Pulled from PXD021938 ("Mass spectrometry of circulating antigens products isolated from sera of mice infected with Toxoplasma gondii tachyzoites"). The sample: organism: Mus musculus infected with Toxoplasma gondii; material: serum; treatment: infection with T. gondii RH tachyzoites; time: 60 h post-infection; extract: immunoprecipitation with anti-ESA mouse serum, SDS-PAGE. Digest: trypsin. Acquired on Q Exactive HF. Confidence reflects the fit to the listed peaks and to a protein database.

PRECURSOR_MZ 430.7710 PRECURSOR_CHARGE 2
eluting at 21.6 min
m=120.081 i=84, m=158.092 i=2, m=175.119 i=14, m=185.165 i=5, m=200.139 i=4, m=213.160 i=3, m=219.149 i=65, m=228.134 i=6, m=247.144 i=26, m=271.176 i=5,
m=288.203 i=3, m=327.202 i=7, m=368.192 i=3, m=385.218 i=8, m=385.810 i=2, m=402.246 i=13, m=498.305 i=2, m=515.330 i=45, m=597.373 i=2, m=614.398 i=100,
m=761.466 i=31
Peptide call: VFVINLR
Est. probability: 0.99
Modified residues: none
Theoretical neutral mass: 859.5280 Da
Precursor error: -0.6 ppm
Precursor neutral mass: 859.527 Da
Fragment assignments: {"120.081": "imm F", "158.092": "y1-NH3", "175.119": "y1", "185.165": "internal-VI-CO", "200.139": "internal-IN-CO", "213.160": "internal-VI", "219.149": "a2", "228.134": "internal-IN", "247.144": "b2", "271.176": "y2-NH3", "288.203": "y2", "327.202": "internal-VIN", "385.218": "y3-NH3", "402.246": "y3", "498.305": "y4-NH3", "515.330": "y4", "597.373": "y5-NH3", "614.398": "y5", "761.466": "y6"}